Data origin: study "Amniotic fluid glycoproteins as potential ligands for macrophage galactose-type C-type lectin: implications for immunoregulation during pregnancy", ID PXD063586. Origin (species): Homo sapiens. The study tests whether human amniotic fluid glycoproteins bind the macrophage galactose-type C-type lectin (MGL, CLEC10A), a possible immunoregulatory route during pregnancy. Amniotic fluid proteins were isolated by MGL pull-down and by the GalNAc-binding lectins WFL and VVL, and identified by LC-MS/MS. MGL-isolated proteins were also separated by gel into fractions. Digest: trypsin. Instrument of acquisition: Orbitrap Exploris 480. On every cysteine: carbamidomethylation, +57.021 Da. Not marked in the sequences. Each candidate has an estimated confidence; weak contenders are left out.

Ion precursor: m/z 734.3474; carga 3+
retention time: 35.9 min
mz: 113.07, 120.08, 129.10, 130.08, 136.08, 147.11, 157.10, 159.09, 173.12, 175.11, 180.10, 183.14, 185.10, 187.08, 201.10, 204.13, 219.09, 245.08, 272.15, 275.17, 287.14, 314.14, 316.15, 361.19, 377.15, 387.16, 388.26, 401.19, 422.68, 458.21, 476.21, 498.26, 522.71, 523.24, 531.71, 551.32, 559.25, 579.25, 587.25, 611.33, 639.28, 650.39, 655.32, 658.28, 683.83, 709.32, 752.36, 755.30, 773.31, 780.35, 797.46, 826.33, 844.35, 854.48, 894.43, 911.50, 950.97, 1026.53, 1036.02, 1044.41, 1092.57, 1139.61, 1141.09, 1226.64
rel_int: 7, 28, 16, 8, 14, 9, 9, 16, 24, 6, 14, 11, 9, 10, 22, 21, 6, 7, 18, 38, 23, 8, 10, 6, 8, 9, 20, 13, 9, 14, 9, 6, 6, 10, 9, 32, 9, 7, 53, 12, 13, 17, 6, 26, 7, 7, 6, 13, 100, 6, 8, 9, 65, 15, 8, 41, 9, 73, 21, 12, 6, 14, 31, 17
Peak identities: 773.31 is b7, 1026.53 is y10, 844.35 is b8, 587.25 is b5, 911.50 is y9, 551.32 is y5, 120.08 is Imm-F, 658.28 is b6, 287.14 is b2, 204.13 is y2, 388.26 is y4, 1226.64 is y12, 650.39 is y6, 854.48 is y8, 1139.61 is y11, 458.21 is b4, 136.08 is Imm-Y, 401.19 is b3, 755.30 is b7-H2O, 1044.41 is b10-H2O, 316.15 is int SLD, 147.11 is y1, 559.25 is a5, 826.33 is b8-H2O, 377.15 is int DGGF, 797.46 is y7, 709.32 is b7-CH4SO, 780.35 is b8-CH4SO, 361.19 is int GGFV
First choice: (+26)-IM(ox)NGEADAMSLDGGFVYIAGK 0.90
Modifications: an acetaldehyde adduct on the N-terminus and oxidation on M2
Calculated mass: 2200.0180 Da
Explained intensity: 62%
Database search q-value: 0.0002
Organism: Homo sapiens
Residues whose order the peaks leave open: I1-M2, I18-A19